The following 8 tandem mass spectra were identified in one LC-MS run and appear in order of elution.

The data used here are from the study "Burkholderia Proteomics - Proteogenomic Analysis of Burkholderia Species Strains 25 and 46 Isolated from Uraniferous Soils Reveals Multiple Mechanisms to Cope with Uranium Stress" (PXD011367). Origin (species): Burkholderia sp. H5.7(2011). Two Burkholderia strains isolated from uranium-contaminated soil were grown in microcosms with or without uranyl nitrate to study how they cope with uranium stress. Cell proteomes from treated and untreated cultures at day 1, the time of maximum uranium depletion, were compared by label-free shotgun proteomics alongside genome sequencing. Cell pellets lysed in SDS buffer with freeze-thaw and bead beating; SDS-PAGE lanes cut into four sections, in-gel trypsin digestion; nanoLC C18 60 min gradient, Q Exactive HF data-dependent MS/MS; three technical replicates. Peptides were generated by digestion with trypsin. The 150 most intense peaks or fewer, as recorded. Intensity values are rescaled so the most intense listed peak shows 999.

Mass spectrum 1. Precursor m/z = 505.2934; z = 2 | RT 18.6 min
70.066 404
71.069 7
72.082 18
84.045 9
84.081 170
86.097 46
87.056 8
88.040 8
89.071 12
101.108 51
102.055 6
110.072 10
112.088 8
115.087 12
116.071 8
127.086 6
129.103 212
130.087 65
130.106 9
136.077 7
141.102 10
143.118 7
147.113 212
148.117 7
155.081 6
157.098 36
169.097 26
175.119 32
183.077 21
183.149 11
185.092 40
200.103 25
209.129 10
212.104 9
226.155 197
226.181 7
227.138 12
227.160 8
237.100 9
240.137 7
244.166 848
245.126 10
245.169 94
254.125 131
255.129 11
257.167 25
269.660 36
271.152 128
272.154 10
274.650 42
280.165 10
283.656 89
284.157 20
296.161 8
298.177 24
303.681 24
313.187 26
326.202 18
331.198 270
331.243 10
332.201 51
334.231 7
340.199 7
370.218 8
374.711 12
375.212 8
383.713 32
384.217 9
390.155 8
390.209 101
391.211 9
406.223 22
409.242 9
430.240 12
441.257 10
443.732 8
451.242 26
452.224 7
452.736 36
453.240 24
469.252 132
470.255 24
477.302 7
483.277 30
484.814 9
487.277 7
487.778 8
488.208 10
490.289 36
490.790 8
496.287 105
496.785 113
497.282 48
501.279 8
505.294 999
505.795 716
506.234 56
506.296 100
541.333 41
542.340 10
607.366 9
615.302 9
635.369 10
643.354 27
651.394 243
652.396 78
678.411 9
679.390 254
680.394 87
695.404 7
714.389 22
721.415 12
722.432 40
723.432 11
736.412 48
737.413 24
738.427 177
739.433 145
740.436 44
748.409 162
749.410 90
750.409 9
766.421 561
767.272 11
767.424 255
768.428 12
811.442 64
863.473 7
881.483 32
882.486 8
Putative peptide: NRPTPISPK
Estimated probability: 99%
Other candidates: n/a
Peak annotations:
70.066 immonium P
71.069 immonium P isotope
84.081 immonium K-NH3
86.097 immonium L/I
87.056 a_1+
101.108 immonium K
112.088 immonium R-NH3
129.103 y_1-H2O+
130.087 y_1-NH3+
130.106 y_1-H2O+ isotope
147.113 y_1+
148.117 y_1+ isotope
157.098 internal SP-CO
185.092 internal SP
226.155 y_2-H2O+
227.138 y_2-NH3+
227.160 y_2-H2O+ isotope
244.166 y_2+
245.169 y_2+ isotope
254.125 b_2-NH3+
255.129 b_2-NH3+ isotope
271.152 b_2+
272.154 b_2+ isotope
274.650 b_5-H2O++
280.165 internal PIS-H2O
283.656 b_5++
284.157 b_5++ isotope
296.161 internal PTP
298.177 internal PIS
313.187 y_3-H2O+
331.198 y_3+
332.201 y_3+ isotope
340.199 b_6++
370.218 y_7++
374.711 b_7-H2O++
375.212 b_7-H2O++ isotope
383.713 b_7++
384.217 b_7++ isotope
409.242 internal PTPI
441.257 a_4+
451.242 b_4-H2O+
452.224 b_4-NH3+
469.252 b_4+
470.255 b_4+ isotope
496.287 parent-H2O++
496.785 parent-NH3++
497.282 parent-NH3++ isotope
505.294 parent++
505.795 parent++ isotope
506.296 parent++ 2nd isotope
541.333 y_5+
542.340 y_5+ isotope
651.394 a_6+
652.396 a_6+ isotope
679.390 b_6+
680.394 b_6+ isotope
738.427 a_7+
739.433 a_7+ isotope
740.436 a_7+ 2nd isotope
748.409 b_7-H2O+
749.410 b_7-H2O+ isotope
750.409 b_7-H2O+ 2nd isotope
766.421 b_7+
767.424 b_7+ isotope
768.428 b_7+ 2nd isotope
863.473 b_8+

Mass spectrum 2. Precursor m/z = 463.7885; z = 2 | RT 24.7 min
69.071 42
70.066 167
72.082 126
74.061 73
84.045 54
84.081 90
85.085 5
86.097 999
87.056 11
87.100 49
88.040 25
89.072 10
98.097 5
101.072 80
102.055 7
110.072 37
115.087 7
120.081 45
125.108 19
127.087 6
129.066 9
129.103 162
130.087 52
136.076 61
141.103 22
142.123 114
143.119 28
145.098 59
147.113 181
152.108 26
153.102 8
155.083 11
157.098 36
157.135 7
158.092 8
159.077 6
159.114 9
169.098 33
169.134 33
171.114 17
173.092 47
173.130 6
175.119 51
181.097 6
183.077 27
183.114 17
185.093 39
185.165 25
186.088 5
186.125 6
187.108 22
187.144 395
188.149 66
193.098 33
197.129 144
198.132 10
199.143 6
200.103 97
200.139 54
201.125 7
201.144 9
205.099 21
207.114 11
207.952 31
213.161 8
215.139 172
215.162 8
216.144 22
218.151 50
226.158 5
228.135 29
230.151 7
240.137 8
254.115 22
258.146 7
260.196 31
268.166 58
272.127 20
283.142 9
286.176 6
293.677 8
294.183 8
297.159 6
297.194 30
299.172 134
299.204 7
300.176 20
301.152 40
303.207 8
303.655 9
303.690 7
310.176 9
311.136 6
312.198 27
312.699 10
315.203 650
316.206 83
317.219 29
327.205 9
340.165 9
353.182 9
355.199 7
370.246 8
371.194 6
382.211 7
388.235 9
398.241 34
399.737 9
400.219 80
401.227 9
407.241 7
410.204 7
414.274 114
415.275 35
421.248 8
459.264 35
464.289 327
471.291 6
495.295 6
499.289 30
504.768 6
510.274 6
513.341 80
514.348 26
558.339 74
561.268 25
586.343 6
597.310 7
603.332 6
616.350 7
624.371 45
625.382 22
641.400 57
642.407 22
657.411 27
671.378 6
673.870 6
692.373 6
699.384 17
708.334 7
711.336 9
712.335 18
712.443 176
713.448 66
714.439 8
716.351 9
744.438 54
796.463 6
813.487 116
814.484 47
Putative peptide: ITAQVVPAK
Estimated probability: 99%
Other candidates: n/a
Peak annotations:
70.066 immonium P
72.082 immonium V
74.061 immonium T
84.045 immonium Q-NH3
84.081 immonium K-NH3
85.085 immonium K-NH3 isotope
86.097 immonium L/I
87.100 immonium L/I isotope
101.072 immonium Q
129.103 y_1-H2O+
130.087 y_1-NH3+
141.103 internal PA-CO
145.098 internal TA-CO
147.113 y_1+
155.083 internal TA-H2O
169.098 internal PA
173.092 internal TA
187.144 a_2+
188.149 a_2+ isotope
197.129 b_2-H2O+
198.132 b_2-H2O+ isotope
199.143 internal VV
200.103 internal AQ
200.139 y_2-H2O+
201.125 y_2-NH3+
201.144 y_2-H2O+ isotope
215.139 b_2+
216.144 b_2+ isotope
218.151 y_2+
228.135 internal QV
268.166 b_3-H2O+
283.142 internal TAQ-H2O
286.176 b_3+
297.194 y_3-H2O+
299.172 internal AQV
300.176 internal AQV isotope
301.152 internal TAQ
315.203 y_3+
316.206 y_3+ isotope
327.205 internal QVV
398.241 y_8-H2O++
400.219 internal TAQV
401.227 internal TAQV isotope
407.241 y_8++
414.274 y_4+
415.275 y_4+ isotope
495.295 b_5-H2O+
513.341 y_5+
514.348 y_5+ isotope
624.371 y_6-NH3+
641.400 y_6+
642.407 y_6+ isotope
712.443 y_7+
713.448 y_7+ isotope
796.463 y_8-NH3+
813.487 y_8+
814.484 y_8+ isotope

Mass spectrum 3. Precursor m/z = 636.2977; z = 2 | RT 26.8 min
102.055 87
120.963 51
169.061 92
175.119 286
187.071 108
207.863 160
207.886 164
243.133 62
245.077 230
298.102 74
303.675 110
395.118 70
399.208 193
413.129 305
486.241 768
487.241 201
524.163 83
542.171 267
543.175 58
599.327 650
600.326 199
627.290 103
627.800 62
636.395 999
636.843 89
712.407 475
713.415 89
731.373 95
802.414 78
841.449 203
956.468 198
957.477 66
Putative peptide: EGEDELLSSHR
Estimated probability: 99%
Other candidates: n/a
Peak annotations:
102.055 a_1+
169.061 b_2-H2O+
175.119 y_1+
187.071 b_2+
243.133 internal EL
245.077 internal ED
298.102 b_3-H2O+
399.208 y_3+
413.129 b_4-H2O+
486.241 y_4+
487.241 y_4+ isotope
542.171 b_5-H2O+
543.175 b_5-H2O+ isotope
599.327 y_5+
600.326 y_5+ isotope
627.290 parent-H2O++
712.407 y_6+
713.415 y_6+ isotope
841.449 y_7+
956.468 y_8+
957.477 y_8+ isotope

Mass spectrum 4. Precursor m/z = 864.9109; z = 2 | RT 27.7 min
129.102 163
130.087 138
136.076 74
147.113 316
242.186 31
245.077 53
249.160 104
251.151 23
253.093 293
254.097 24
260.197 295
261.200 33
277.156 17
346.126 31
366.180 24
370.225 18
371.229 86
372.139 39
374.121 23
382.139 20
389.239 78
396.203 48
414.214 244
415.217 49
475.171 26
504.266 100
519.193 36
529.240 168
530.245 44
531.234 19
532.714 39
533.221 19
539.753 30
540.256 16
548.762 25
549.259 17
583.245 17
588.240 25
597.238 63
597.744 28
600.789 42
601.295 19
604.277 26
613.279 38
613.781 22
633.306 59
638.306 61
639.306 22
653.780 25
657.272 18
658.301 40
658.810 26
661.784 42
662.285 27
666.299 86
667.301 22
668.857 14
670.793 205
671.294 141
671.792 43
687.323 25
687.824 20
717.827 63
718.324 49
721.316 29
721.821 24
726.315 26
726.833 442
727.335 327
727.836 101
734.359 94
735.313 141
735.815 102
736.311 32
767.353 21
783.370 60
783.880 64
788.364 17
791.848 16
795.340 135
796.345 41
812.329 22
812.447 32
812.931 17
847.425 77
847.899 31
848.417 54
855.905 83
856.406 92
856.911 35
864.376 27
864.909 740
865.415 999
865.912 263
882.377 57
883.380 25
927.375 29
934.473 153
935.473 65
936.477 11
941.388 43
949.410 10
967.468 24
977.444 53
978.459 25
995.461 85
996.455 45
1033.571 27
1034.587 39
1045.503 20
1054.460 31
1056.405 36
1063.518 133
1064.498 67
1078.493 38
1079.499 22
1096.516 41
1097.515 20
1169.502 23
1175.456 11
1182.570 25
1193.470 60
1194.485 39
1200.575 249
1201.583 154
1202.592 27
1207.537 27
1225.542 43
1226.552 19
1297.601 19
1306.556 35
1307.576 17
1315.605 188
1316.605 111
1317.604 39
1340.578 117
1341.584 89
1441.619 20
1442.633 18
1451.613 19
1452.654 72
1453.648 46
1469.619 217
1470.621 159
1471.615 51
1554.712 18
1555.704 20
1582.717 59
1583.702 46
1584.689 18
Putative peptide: YLHDHESLTEDEIK
Estimated probability: 99%
Other candidates: n/a
Peak annotations:
129.102 y_1-H2O+
130.087 y_1-NH3+
136.076 immonium Y
147.113 y_1+
242.186 y_2-H2O+
245.077 internal ED
249.160 a_2+
251.151 internal LH
253.093 internal HD
254.097 internal HD isotope
260.197 y_2+
261.200 y_2+ isotope
277.156 b_2+
346.126 internal TED
366.180 internal LHD
371.229 y_3-H2O+
374.121 internal EDE
382.139 internal DHE
389.239 y_3+
396.203 b_3-H2O+
414.214 b_3+
415.217 b_3+ isotope
475.171 internal TEDE
504.266 y_4+
519.193 internal HDHE
529.240 b_4+
530.245 b_4+ isotope
539.753 b_9-H2O++
540.256 b_9-H2O++ isotope
548.762 b_9++
549.259 b_9++ isotope
600.789 y_10++
601.295 y_10++ isotope
604.277 b_10-H2O++
613.279 b_10++
613.781 b_10++ isotope
633.306 y_5+
638.306 a_5+
639.306 a_5+ isotope
658.301 y_11++
661.784 b_11-H2O++
662.285 b_11-H2O++ isotope
666.299 b_5+
667.301 b_5+ isotope
670.793 b_11++
671.294 b_11++ isotope
671.792 b_11++ 2nd isotope
717.827 y_12-H2O++
718.324 y_12-H2O++ isotope
726.315 b_12-H2O++
726.833 y_12++
727.335 y_12++ isotope
727.836 y_12++ 2nd isotope
734.359 y_6+
735.313 b_12++
735.815 b_12++ isotope
736.311 b_12++ 2nd isotope
767.353 a_6+
783.370 y_13++
791.848 b_13++
795.340 b_6+
796.345 b_6+ isotope
855.905 parent-H2O++
856.406 parent-H2O++ isotope
856.911 parent-H2O++ 2nd isotope
864.909 parent++
865.415 parent++ isotope
865.912 parent++ 2nd isotope
882.377 b_7+
883.380 b_7+ isotope
934.473 y_8+
935.473 y_8+ isotope
936.477 y_8+ 2nd isotope
967.468 a_8+
977.444 b_8-H2O+
995.461 b_8+
996.455 b_8+ isotope
1045.503 y_9-H2O+
1063.518 y_9+
1078.493 b_9-H2O+
1079.499 b_9-H2O+ isotope
1096.516 b_9+
1097.515 b_9+ isotope
1182.570 y_10-H2O+
1200.575 y_10+
1201.583 y_10+ isotope
1202.592 y_10+ 2nd isotope
1207.537 b_10-H2O+
1225.542 b_10+
1226.552 b_10+ isotope
1297.601 y_11-H2O+
1315.605 y_11+
1316.605 y_11+ isotope
1317.604 y_11+ 2nd isotope
1340.578 b_11+
1341.584 b_11+ isotope
1441.619 a_12+
1442.633 a_12+ isotope
1451.613 b_12-H2O+
1452.654 y_12+
1453.648 y_12+ isotope
1469.619 b_12+
1470.621 b_12+ isotope
1471.615 b_12+ 2nd isotope
1554.712 a_13+
1555.704 a_13+ isotope
1582.717 b_13+

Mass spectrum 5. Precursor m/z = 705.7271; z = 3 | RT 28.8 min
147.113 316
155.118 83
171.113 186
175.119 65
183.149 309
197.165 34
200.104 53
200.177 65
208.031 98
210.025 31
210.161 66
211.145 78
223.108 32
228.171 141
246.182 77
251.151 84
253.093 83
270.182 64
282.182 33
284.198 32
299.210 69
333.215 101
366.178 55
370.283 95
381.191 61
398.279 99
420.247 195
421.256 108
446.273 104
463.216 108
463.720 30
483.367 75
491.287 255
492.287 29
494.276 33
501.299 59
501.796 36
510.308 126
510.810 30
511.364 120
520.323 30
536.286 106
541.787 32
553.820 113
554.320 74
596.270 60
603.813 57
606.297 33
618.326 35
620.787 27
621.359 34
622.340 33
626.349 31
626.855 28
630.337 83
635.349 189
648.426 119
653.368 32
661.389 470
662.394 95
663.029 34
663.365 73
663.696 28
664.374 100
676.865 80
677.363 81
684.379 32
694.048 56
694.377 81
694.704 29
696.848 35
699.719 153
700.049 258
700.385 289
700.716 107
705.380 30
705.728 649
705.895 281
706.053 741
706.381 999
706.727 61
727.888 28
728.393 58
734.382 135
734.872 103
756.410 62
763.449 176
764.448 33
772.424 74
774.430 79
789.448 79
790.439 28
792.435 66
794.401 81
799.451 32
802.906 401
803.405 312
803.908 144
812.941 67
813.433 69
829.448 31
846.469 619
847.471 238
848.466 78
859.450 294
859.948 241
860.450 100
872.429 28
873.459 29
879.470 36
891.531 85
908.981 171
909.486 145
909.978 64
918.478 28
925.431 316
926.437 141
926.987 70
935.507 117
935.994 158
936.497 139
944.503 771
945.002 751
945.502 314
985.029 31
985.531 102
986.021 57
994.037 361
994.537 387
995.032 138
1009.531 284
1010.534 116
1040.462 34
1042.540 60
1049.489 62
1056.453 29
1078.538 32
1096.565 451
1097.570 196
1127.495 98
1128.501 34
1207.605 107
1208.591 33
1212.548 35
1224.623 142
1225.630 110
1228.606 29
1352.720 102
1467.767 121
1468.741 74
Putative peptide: KVAVLHDKQSYGQGIASSVK
Estimated probability: 99%
Other candidates: n/a
Peak annotations:
147.113 y_1+
200.177 a_2+
210.161 b_2-H2O+
211.145 b_2-NH3+
228.171 b_2+
246.182 y_2+
251.151 internal LH
253.093 internal HD
270.182 internal VAV
282.182 b_3-NH3+
299.210 b_3+
333.215 y_3+
366.178 internal LHD
370.283 a_4+
381.191 internal HDK
398.279 b_4+
420.247 y_4+
421.256 internal AVLH
446.273 b_8++
483.367 a_5+
491.287 y_5+
492.287 y_5+ isotope
494.276 internal LHDK
501.299 b_9-H2O++
501.796 b_9-H2O++ isotope
510.308 b_9++
510.810 b_9++ isotope
511.364 b_5+
553.820 b_10++
554.320 b_10++ isotope
603.813 y_12-H2O++
626.349 b_11-H2O++
626.855 b_11-H2O++ isotope
635.349 b_11++
648.426 b_6+
661.389 y_7+
662.394 y_7+ isotope
663.029 y_19+++
663.365 y_19+++ isotope
663.696 y_19+++ 2nd isotope
676.865 y_13++
677.363 y_13++ isotope
699.719 parent-H2O+++
700.049 parent-NH3+++
700.385 parent-NH3+++ isotope
700.716 parent-NH3+++ 2nd isotope
705.728 parent+++
727.888 b_13++
734.382 y_14++
756.410 b_14++
763.449 b_7+
764.448 b_7+ isotope
772.424 y_8-NH3+
789.448 y_8+
794.401 y_15-NH3++
802.906 y_15++
803.405 y_15++ isotope
803.908 y_15++ 2nd isotope
812.941 b_15++
829.448 y_9-NH3+
846.469 y_9+
847.471 y_9+ isotope
859.450 y_16++
859.948 y_16++ isotope
860.450 y_16++ 2nd isotope
891.531 b_8+
908.981 y_17++
909.486 y_17++ isotope
926.987 b_18-NH3++
935.507 b_18++
935.994 y_18-NH3++
936.497 y_18-NH3++ isotope
944.503 y_18++
945.002 y_18++ isotope
945.502 y_18++ 2nd isotope
985.029 b_19++
985.531 y_19-NH3++
994.037 y_19++
994.537 y_19++ isotope
995.032 y_19++ 2nd isotope
1009.531 y_10+
1010.534 y_10+ isotope
1096.565 y_11+
1097.570 y_11+ isotope
1207.605 y_12-NH3+
1224.623 y_12+
1225.630 y_12+ isotope
1352.720 y_13+
1467.767 y_14+
Probable second peptide in the scan: VAISDPSWENHR [z=2] - b_2+ 171.113, y_1+ 175.119, b_3+ 284.198, y_7+ 925.431, y_8+ 1040.462, y_9+ 1127.495

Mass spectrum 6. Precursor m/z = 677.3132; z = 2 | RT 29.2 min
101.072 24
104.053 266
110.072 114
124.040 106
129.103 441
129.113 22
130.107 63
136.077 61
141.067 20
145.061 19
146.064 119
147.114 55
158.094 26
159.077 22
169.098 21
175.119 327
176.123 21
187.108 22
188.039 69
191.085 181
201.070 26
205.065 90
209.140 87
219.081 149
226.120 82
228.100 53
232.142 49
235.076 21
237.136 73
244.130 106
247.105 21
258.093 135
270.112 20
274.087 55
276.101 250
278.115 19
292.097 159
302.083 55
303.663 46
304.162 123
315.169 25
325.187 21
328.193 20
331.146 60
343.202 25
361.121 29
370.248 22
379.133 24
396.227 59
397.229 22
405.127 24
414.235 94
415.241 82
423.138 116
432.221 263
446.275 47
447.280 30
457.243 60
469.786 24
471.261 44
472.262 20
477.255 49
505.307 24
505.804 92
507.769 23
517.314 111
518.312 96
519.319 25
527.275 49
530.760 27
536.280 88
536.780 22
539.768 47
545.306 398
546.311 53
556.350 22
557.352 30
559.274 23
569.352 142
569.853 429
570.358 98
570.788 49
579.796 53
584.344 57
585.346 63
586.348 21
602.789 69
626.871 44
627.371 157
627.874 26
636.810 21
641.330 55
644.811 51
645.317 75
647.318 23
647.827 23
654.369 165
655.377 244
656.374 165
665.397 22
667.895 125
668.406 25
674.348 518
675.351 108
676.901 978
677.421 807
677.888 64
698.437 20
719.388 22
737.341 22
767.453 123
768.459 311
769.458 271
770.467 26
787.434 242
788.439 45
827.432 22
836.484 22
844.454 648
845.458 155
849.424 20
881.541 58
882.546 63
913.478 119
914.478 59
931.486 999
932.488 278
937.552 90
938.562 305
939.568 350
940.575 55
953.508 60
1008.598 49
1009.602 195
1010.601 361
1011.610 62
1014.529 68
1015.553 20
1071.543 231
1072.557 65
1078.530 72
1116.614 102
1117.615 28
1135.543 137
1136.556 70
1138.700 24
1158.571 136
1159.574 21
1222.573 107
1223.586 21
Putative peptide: MSGM[Oxidation]SGLELQER
Estimated probability: 99%
Other candidates: n/a
Peak annotations:
101.072 immonium Q
104.053 immonium M
129.113 immonium R
145.061 internal SG
158.094 y_1-NH3+
175.119 y_1+
176.123 y_1+ isotope
191.085 a_2+
201.070 b_2-H2O+
205.065 internal GM[Oxidation]
219.081 b_2+
235.076 internal M[Oxidation]S
258.093 b_3-H2O+
274.087 internal SGM[Oxidation]-H2O
276.101 b_3+
292.097 internal SGM[Oxidation]
304.162 y_2+
405.127 b_4-H2O+
423.138 b_4+
432.221 y_3+
457.243 y_8-H2O++
507.769 y_9-CH4SO++
530.760 y_9-H2O++
539.768 y_9++
545.306 y_4+
546.311 y_4+ isotope
559.274 y_10-H2O++
602.789 y_11-H2O++
645.317 parent-CH4SO++
674.348 y_5+
675.351 y_5+ isotope
787.434 y_6+
788.439 y_6+ isotope
827.432 y_7-NH3+
844.454 y_7+
845.458 y_7+ isotope
913.478 y_8-H2O+
914.478 y_8-H2O+ isotope
931.486 y_8+
932.488 y_8+ isotope
1014.529 y_9-CH4SO+
1071.543 y_10-CH4SO+
1078.530 y_9+
1135.543 y_10+
1136.556 y_10+ isotope
1158.571 y_11-CH4SO+
1159.574 y_11-CH4SO+ isotope
1222.573 y_11+
1223.586 y_11+ isotope
Probable second peptide in the scan: VDKAGIIHATIGR [z=2] - y_2+ 232.142, b_4+ 414.235, y_4+ 446.275, b_5+ 471.261, y_5+ 517.314, b_6+ 584.344, y_6+ 654.369, y_7+ 767.453, y_10+ 1008.598

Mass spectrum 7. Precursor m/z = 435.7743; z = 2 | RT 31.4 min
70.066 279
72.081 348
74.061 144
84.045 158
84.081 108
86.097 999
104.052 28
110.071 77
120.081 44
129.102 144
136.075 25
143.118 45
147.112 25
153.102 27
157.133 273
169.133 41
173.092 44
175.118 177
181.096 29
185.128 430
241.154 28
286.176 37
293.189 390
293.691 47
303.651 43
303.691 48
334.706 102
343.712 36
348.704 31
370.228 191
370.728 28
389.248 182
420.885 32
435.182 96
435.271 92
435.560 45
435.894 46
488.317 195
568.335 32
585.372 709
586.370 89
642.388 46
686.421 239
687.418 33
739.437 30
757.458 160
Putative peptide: LATPVTLR
Estimated probability: 99%
Other candidates: n/a
Peak annotations:
70.066 immonium P
72.081 immonium V
74.061 immonium T
86.097 immonium L/I
157.133 a_2+
173.092 internal AT
175.118 y_1+
185.128 b_2+
286.176 b_3+
293.189 y_5++
293.691 y_5++ isotope
334.706 y_6-H2O++
343.712 y_6++
370.228 y_7-H2O++
370.728 y_7-H2O++ isotope
389.248 y_3+
488.317 y_4+
585.372 y_5+
586.370 y_5+ isotope
686.421 y_6+
739.437 y_7-H2O+
757.458 y_7+

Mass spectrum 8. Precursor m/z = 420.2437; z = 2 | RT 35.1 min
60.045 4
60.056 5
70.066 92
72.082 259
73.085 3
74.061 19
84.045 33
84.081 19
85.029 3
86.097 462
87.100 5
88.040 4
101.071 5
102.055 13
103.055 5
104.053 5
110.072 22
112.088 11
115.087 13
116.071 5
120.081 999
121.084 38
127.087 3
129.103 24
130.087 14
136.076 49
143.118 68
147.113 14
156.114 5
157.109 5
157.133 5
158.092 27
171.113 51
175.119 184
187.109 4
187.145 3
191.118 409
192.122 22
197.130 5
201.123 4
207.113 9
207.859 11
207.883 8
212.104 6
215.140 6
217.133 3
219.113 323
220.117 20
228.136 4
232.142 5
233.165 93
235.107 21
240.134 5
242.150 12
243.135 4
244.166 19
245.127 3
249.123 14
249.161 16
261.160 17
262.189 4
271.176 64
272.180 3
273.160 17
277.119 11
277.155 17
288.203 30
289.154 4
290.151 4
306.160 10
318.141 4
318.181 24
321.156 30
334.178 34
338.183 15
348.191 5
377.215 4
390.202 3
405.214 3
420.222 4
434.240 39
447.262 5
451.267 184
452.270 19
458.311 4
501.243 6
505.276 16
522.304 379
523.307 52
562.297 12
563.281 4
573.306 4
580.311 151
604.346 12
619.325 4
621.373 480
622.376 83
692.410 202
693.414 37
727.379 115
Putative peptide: FAVAYLR
Estimated probability: 99%
Other candidates: n/a
Peak annotations:
72.082 immonium V
73.085 immonium V isotope
86.097 immonium L/I
87.100 immonium L/I isotope
112.088 immonium R-NH3
120.081 immonium F
121.084 immonium F isotope
136.076 immonium Y
143.118 internal AV-CO
157.109 y_1-H2O+
158.092 y_1-NH3+
171.113 internal AV
175.119 y_1+
191.118 a_2+
192.122 a_2+ isotope
207.113 internal AY-CO
219.113 b_2+
220.117 b_2+ isotope
235.107 internal AY
242.150 internal AVA
249.161 internal YL-CO
271.176 y_2-NH3+
272.180 y_2-NH3+ isotope
277.155 internal YL
288.203 y_2+
318.181 b_3+
334.178 internal VAY
348.191 internal AYL
405.214 internal AVAY
434.240 y_3-NH3+
447.262 internal VAYL
451.267 y_3+
452.270 y_3+ isotope
505.276 y_4-NH3+
522.304 y_4+
523.307 y_4+ isotope
604.346 y_5-NH3+
621.373 y_5+
622.376 y_5+ isotope
692.410 y_6+
693.414 y_6+ isotope